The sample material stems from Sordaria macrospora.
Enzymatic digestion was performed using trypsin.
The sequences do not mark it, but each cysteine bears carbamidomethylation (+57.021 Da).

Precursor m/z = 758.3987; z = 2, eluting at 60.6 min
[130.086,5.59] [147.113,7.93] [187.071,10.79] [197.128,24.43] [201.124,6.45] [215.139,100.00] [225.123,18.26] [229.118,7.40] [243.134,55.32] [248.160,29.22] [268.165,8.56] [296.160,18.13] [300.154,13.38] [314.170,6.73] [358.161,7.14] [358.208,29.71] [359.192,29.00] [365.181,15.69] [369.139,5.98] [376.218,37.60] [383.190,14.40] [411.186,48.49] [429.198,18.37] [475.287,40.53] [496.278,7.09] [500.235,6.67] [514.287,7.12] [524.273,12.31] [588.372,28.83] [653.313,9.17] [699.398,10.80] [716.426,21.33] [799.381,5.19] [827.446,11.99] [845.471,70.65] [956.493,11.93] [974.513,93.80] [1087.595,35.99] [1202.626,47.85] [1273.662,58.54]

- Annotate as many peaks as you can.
  a2 at 215.14, y8 at 974.51, y7 at 845.47, y11 at 1273.66, b2 at 243.13, b4-H2O at 411.19, y10 at 1202.63, y4 at 475.29, y3 at 376.22, y9 at 1087.60, y3-H2O at 358.21, y2 at 248.16, y3-NH3 at 359.19, y5 at 588.37, y6 at 716.43, b4 at 429.20, b2-H2O at 225.12, b3-H2O at 296.16, LAD internal at 300.15, b5-H2O at 524.27, y6-NH3 at 699.40, AD internal at 187.07, b6-H2O at 653.31, y1 at 147.11, DL internal at 229.12, DLE internal at 358.16, b3 at 314.17, LEEQ internal at 500.24, DL-CO internal at 201.12, y1-NH3 at 130.09

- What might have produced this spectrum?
  1. ELADLEEQLVQTK (99%)

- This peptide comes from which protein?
  GTPase-activating protein GYP5 (SMACR_06265, A0A8S8ZK03), residues 884 to 896.